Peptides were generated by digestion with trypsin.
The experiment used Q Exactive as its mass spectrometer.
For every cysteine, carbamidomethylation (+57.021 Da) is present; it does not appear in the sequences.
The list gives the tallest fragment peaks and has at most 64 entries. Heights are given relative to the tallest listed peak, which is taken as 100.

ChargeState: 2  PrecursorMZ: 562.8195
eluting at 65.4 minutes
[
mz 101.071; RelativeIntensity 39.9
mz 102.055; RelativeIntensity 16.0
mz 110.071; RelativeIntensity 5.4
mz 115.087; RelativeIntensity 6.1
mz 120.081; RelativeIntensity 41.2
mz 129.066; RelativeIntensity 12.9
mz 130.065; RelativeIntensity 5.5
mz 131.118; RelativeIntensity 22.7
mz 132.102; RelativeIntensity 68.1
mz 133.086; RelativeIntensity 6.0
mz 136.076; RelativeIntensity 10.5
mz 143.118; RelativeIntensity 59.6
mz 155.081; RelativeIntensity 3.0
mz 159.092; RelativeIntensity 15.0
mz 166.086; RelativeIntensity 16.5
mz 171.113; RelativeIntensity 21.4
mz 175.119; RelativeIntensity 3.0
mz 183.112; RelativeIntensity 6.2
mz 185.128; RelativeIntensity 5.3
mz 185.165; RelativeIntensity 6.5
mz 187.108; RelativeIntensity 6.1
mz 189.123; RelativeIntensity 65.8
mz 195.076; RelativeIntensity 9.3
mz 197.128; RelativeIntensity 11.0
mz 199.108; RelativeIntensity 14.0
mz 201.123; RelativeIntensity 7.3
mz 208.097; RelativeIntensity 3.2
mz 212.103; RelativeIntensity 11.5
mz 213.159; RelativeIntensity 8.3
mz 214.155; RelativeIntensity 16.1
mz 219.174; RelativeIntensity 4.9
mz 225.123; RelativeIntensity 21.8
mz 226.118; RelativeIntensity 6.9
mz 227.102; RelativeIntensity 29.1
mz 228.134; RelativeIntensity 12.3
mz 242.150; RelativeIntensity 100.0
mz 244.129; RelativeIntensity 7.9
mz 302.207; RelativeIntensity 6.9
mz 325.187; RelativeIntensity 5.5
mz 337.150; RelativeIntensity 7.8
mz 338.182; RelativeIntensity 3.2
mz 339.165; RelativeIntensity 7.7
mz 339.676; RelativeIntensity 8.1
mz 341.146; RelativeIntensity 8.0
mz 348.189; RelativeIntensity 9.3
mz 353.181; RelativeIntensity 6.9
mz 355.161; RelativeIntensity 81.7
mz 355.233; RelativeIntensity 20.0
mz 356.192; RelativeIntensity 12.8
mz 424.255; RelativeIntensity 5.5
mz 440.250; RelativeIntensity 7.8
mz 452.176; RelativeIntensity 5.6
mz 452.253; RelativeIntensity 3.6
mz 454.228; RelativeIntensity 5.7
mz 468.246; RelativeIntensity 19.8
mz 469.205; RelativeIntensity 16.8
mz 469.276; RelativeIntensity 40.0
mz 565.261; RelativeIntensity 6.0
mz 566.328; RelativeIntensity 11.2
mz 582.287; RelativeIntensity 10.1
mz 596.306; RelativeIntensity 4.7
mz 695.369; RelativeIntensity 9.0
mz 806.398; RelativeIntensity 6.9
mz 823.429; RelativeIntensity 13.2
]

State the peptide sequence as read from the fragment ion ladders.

Precursor neutral mass is 1123.624 Da (m/z 562.8195, charge state 2+).

From the C-terminus, the y series, with water plus one proton (19.018) as its origin:
y1 132.102: +113.084 = L/I
y2 189.123: +57.021 = G
y3 302.207: +113.084 = L/I
Remaining mass between the last y ion and MH+: 822.42 = a gap of unknown composition

Reading from the N-terminal end, the b series starts at a proton (1.007):
b2 242.150: +241.143 = perhaps L/I + Q (order unknown)
b3 355.233: +113.083 = L/I
b4 469.276: +114.043 = N
b5 566.328: +97.052 = P
b6 695.369: +129.041 = E
b7 823.429: +128.060 = Q
From the final b ion to the full peptide (MH+, water subtracted): 283.19 = a gap of unknown composition

Combined: [gap 241.143]LNPEQLGL. These steps give only the mass of each gap. Read L as L or I.

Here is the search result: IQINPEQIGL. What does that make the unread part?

IQ accounts for the 241.143 gap (calc. 241.143).
The whole peptide comes to 1123.624 Da, against 1123.624 measured.

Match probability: 99%
Matched peaks:
b2	242.150
internal-PEQ	355.161
y1	132.102
y2	189.123
b4	469.276
imm. Q	101.071
b2-17	225.123
y2-18	171.113
b3	355.233
internal-PEQI	468.246
internal-NPEQ	469.205
a2	214.155
imm. E	102.055
b7	823.429
internal-QIN	356.192
b5	566.328
b6	695.369
internal-NPE	341.146
internal-PEQ-18	337.150
y3	302.207
b7-17	806.398
internal-INPE	454.228
internal-INP	325.187
b4-17	452.253